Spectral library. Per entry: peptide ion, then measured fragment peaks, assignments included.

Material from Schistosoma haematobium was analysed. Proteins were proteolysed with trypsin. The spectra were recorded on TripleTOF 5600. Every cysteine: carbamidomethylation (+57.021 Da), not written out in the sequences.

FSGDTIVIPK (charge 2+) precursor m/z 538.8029
86.102	20	?
103.057	6	?
110.076	11	?
120.084	100	?
129.107	6	?
130.091	7	?
147.116	7	?
162.097	17	?
189.102	6	?
197.135	6	?
201.130	6	?
203.105	6	?
207.116	50	a2
212.115	6	?
215.146	12	?
217.096	6	b2-H2O
226.156	9	y2-H2O
230.153	14	?
235.111	16	b2
235.132	6	?
244.168	60	y2
245.183	6	?
258.148	6	?
274.107	8	internal GDT
284.147	6	?
296.204	5	?
314.208	11	internal TIV
323.155	7	?
343.127	9	?
357.251	17	y3
360.211	6	?
369.177	10	?
387.192	14	internal GDTI
407.177	6	?
429.223	10	?
438.194	6	?
456.212	13	?
458.262	6	?
463.216	6	?
466.217	6	?
468.242	6	?
474.227	12	?
486.256	12	?
530.300	7	?
555.273	7	?
573.277	7	?
573.312	11	?
583.307	6	?
603.276	6	b6-H2O
606.344	9	?
621.302	6	?
668.352	7	?
670.449	8	y6
674.328	6	?
686.367	6	?
785.481	10	y7
801.447	6	?
815.430	6	b8-H2O
842.479	16	?
842.499	29	y8
842.548	6	?
843.523	7	?
929.528	33	y9
1076.597	17	p
P(correct): 0.99